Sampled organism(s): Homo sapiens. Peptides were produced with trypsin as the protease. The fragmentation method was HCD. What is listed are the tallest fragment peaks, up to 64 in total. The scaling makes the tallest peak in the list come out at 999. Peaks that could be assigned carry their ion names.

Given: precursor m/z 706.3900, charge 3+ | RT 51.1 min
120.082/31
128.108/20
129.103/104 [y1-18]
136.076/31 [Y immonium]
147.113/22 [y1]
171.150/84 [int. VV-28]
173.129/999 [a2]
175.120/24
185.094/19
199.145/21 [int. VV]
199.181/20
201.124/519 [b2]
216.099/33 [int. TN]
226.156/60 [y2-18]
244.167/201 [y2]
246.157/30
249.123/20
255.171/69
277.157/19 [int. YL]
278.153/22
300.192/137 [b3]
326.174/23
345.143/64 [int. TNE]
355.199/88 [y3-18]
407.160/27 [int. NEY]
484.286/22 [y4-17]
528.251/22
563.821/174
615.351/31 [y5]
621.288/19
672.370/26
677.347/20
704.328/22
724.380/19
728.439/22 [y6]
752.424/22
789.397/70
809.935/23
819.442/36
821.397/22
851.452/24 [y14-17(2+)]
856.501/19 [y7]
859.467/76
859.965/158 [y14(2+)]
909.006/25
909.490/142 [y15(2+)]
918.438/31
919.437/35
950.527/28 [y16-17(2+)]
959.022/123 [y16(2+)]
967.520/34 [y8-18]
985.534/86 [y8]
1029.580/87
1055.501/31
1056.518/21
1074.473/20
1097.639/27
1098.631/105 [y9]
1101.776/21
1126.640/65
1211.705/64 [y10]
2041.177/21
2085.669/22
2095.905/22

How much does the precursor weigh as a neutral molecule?
2116.148 Da, the result of (m/z minus 1.00728) times 3.

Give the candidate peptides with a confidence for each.
SLVVTNEYLLQ[Deamidated]QLNKEPK (good, 95%)

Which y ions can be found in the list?
y1, y2, y5, y6, y7, y8, y9, y10, y14, y15 and y16.